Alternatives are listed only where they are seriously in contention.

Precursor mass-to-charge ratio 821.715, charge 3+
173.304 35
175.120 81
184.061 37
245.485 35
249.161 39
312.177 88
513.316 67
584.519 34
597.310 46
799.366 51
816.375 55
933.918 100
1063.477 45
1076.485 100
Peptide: YIYNREEYVRYDSDVGEHR
Match confidence: possible, 60%
Matched peaks:
173.304 35 unassigned
175.120 81 y1
184.061 37 unassigned
245.485 35 unassigned
249.161 39 a2
312.177 88 y2
513.316 67 unassigned
584.519 34 unassigned
597.310 46 y5
799.366 51 y7
816.375 55 unassigned
933.918 100 b14(2+)
1063.477 45 unassigned
1076.485 100 b17(2+)

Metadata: The biological material was derived from Mus musculus. Proteins were cut into peptides with trypsin. The peptide ions were fragmented by HCD; the mass spectrometer was Orbitrap Exploris 480.